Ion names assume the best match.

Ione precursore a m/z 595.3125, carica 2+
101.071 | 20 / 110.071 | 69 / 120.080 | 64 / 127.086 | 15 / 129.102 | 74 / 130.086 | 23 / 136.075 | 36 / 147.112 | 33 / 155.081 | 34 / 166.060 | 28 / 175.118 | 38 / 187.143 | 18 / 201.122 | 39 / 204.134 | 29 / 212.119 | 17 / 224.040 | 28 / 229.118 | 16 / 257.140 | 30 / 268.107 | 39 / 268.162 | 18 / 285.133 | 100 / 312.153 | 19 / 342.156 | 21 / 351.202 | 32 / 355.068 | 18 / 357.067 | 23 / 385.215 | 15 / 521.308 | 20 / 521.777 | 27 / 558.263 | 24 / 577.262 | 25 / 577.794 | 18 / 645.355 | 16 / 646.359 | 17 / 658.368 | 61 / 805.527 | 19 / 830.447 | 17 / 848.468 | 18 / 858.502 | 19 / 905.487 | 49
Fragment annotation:
y1+	147.112
y2+	204.134
y3+	351.202
y5+	521.308
y8+	848.468
y9+	905.487
y10++	521.777
b2+	285.133
b3+	342.156
y1-H2O+	129.102
y1-NH3+	130.086
a2+	257.140
internal GP-CO	127.086
internal GP	155.081
immonium H	110.071
immonium F	120.080
ID: FHGPMVGIFGK (99%)
Modified residues: none
Theoretical neutral mass: 1188.6114 Da
Bonds covered: 7 of 10
Measured neutral mass: 1188.610 Da

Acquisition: For digestion, trypsin was used. Mass spectrometer used: Q Exactive HF.